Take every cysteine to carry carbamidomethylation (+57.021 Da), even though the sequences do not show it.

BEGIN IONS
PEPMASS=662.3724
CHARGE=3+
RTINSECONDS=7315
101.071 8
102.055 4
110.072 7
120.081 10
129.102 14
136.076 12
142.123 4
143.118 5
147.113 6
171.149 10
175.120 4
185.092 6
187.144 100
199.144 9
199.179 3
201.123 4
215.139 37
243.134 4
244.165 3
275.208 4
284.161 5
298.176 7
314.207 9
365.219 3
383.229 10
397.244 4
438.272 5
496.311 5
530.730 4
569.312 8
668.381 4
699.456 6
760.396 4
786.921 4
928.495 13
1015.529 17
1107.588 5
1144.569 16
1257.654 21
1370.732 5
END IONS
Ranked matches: {"TIVVTTILESPYVMYKK": "almost certain, 99%"}
Modified residues: none
Bond coverage: 13 of 16
Protein: Glutamate receptor 3 (Gria3, Q9Z2W9)
Residues: 418-434
Taxon: Mus musculus
Observed mass: 1984.095 Da
Peak labels: 147.113 -> y1, 275.208 -> y2, 438.272 -> y3, 569.312 -> y4, 668.381 -> y5, 928.495 -> y7, 1015.529 -> y8, 1144.569 -> y9, 1257.654 -> y10, 1370.732 -> y11, 786.921 -> y13^2+, 215.139 -> b2, 314.207 -> b3, 129.102 -> y1-H2O, 496.311 -> b5-H2O, 187.144 -> a2, 171.149 -> int VV-CO, 185.092 -> int SP, 199.144 -> int VV, 201.123 -> int VT, 243.134 -> int LE, 102.055 -> imm. E, 136.076 -> imm. Y

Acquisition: Organism of origin: Mus musculus. Sample conditions: genotype: wild type; material: forebrain; extract: integral membrane fraction (carbonate-extracted); time: adult. Enzymatic digestion was performed using trypsin.